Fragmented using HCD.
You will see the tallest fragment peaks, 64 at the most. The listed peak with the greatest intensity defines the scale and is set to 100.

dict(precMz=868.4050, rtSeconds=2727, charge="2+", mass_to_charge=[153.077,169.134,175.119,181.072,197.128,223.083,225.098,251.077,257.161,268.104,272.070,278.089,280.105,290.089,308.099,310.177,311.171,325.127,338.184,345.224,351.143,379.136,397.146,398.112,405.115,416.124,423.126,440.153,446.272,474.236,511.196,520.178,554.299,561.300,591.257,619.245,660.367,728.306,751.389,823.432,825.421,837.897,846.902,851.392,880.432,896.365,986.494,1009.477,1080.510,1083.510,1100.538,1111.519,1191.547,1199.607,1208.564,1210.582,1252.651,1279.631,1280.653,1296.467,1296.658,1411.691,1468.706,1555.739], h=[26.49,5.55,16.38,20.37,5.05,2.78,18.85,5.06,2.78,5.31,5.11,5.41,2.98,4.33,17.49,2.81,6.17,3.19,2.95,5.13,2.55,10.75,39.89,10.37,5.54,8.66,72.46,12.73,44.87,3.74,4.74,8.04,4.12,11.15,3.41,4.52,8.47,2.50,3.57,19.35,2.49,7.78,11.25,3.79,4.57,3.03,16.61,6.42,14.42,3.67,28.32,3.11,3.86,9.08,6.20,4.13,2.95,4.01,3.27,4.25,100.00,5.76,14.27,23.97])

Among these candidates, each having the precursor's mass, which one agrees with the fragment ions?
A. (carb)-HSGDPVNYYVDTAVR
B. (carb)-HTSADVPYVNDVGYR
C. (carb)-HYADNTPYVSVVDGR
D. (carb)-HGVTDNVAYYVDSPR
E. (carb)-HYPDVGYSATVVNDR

A, that is, (carb)-HSGDPVNYYVDTAVR. Tally of matched b and y ions: 17 for A, 4 for B, 3 for C, 4 for D and 3 for E.

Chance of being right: 99%
What each peak is:
153.08 → a(1)
169.13 → internal PV-CO
175.12 → y(1)
181.07 → b(1)
197.13 → internal PV
257.16 → y(2)-NH3
268.10 → b(2)
311.17 → internal PVN
325.13 → b(3)
345.22 → y(3)
440.15 → b(4)
446.27 → y(4)
474.24 → internal PVNY
561.30 → y(5)
660.37 → y(6)
823.43 → y(7)
986.49 → y(8)
1083.51 → y(9)-NH3
1100.54 → y(9)
1199.61 → y(10)
1279.63 → y(11)-NH3
1296.66 → y(11)
1411.69 → y(12)
1468.71 → y(13)
1555.74 → y(14)